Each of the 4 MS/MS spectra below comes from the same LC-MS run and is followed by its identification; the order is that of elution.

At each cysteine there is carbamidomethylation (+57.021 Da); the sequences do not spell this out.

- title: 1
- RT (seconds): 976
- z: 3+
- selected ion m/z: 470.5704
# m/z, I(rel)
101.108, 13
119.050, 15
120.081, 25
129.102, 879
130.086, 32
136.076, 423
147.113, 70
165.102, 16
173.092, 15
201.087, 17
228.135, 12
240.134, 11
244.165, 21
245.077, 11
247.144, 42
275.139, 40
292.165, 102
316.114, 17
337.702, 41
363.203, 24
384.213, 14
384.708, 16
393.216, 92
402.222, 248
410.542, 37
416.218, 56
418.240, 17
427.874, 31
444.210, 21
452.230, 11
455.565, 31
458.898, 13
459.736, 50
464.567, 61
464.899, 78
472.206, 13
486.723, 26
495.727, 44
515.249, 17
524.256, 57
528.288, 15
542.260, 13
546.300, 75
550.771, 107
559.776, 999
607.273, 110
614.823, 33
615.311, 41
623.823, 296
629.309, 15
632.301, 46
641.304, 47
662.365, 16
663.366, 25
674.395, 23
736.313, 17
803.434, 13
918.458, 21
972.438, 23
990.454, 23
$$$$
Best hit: YKAEDEKQRDK
Probability: 0.90
Calculated mass: 1408.6947 Da; Mass error: -3.7 ppm
Matched peaks: 147.113 (y1 +K); 418.240 (y3 +RD); 546.300 (y4 +Q); 674.395 (y5 +K); 337.702 (y5^2+); 803.434 (y6 +E); 402.222 (y6^2+); 918.458 (y7 +D); 459.736 (y7^2+); 524.256 (y8^2+ +E); 559.776 (y9^2+ +A); 623.823 (y10^2+ +K); 416.218 (y10^3+); 292.165 (b2 +YK); 363.203 (b3 +A); 607.273 (b5 +ED); 736.313 (b6 +E); 632.301 (b10^2+); 129.102 (y1-H2O); 130.086 (y1-NH3); 528.288 (y4-H2O); 393.216 (y6-H2O^2+); 515.249 (y8-H2O^2+); 550.771 (y9-H2O^2+); 614.823 (y10-H2O^2+); 615.311 (y10-NH3^2+); 275.139 (b2-NH3); 464.567 (p-H2O^3+); 464.899 (p-NH3^3+); 173.092 (internal AE-CO); 201.087 (internal AE); 245.077 (internal ED); 316.114 (internal AED); 444.210 (internal KAED); 101.108 (K immonium); 136.076 (Y immonium)

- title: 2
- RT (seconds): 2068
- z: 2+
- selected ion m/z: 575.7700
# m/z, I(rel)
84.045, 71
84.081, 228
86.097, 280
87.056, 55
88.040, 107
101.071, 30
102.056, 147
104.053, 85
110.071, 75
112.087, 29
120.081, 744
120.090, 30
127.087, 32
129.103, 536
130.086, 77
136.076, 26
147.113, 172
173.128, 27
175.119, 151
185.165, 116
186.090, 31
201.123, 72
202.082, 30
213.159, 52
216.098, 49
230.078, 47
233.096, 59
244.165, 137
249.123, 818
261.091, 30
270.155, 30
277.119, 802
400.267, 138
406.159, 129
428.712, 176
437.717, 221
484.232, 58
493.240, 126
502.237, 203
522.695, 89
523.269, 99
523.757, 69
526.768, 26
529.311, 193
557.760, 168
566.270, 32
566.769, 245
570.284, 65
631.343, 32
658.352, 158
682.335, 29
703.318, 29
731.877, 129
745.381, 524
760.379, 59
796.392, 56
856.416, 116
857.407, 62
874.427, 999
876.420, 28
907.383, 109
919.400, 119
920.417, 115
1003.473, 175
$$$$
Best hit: FQ(+0.98)ESEERPK
Probability: 0.90
Calculated mass: 1149.5302 Da; Mass error: -4.1 ppm
Matched peaks: 147.113 (y1 +K); 244.165 (y2 +P); 400.267 (y3 +R); 529.311 (y4 +E); 658.352 (y5 +E); 745.381 (y6 +S); 874.427 (y7 +E); 437.717 (y7^2+); 1003.473 (y8 +Q(+0.98)); 502.237 (y8^2+); 277.119 (b2 +FQ(+0.98)); 406.159 (b3 +E); 907.383 (b7); 129.103 (y1-H2O); 130.086 (y1-NH3); 856.416 (y7-H2O); 857.407 (y7-NH3); 428.712 (y7-H2O^2+); 249.123 (a2); 566.769 (p-H2O^2+); 84.045 (E-H2O immonium); 84.081 (K-NH3 immonium); 102.056 (E immonium); 112.087 (R-NH3 immonium); 120.081 (F immonium)

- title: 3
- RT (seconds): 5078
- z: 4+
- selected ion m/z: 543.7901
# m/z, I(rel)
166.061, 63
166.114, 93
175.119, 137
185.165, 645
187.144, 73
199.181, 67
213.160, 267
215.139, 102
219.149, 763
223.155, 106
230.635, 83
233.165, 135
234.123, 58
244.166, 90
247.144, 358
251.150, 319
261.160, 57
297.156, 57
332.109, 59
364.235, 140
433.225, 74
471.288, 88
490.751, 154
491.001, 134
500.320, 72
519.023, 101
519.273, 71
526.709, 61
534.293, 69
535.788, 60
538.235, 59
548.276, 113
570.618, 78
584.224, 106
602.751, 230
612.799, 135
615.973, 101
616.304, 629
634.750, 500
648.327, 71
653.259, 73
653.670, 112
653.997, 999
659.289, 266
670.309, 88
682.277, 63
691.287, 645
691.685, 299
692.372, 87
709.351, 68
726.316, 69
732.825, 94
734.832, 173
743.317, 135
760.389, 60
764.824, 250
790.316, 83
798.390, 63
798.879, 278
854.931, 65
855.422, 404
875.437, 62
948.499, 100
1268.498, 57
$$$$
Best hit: VILHLKEDQ(+0.98)TEYLEERR
Probability: 0.99
Calculated mass: 2171.1222 Da; Mass error: +4.2 ppm
Matched peaks: 175.119 (y1 +R); 166.114 (y2^2+ +R); 230.635 (y3^2+ +E); 548.276 (y8^2+); 612.799 (y9^2+ +Q(+0.98)); 670.309 (y10^2+ +D); 734.832 (y11^2+ +E); 798.879 (y12^2+ +K); 855.422 (y13^2+ +L); 570.618 (y13^3+); 616.304 (y14^3+ +H); 653.997 (y15^3+ +L); 490.751 (y15^4+); 519.023 (y16^4+ +I); 213.160 (b2 +VI); 726.316 (y11-NH3^2+); 185.165 (a2); 223.155 (internal LH-CO); 251.150 (internal LH); 364.235 (internal ILH); 491.001 (y15^4+ isotope); 519.273 (y16^4+ isotope)

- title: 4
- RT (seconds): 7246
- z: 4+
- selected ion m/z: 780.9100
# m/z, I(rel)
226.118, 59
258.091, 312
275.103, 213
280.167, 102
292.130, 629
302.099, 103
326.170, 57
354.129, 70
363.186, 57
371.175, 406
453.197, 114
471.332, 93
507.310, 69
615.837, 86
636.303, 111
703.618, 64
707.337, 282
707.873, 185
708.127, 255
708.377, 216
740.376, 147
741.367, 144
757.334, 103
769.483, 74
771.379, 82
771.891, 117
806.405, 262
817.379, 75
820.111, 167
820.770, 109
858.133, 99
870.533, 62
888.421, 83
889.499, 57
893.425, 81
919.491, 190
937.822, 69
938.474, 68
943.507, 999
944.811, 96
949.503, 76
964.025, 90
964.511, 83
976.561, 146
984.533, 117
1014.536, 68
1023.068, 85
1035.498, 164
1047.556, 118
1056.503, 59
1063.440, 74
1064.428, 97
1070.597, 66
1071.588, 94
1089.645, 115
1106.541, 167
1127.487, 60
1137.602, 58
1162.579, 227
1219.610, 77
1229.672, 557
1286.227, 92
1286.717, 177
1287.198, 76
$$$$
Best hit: YQPCLPSTQEDVINKYLEATGQLPVKK with an M+1 precursor
Probability: 0.90
Calculated mass: 3118.6009 Da
Matched peaks: 471.332 (y4); 769.483 (y7 +GQL); 870.533 (y8 +T); 1023.068 (y18^2+); 1137.602 (y20^2+ +TQ); 1229.672 (y22^2+ +PS); 820.111 (y22^3+); 1286.227 (y23^2+ +L); 943.507 (y25^3+ +PC); 707.873 (y25^4+); 292.130 (b2 +YQ); 1014.536 (y18-NH3^2+); 275.103 (b2-NH3); 371.175 (b3-H2O); 708.127 (y25^4+ isotope); 708.377 (y25^4+ 2nd isotope)

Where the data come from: Material from Homo sapiens was analysed. The sample: material: glioblastoma cell line cells. Method used for fragmentation: HCD.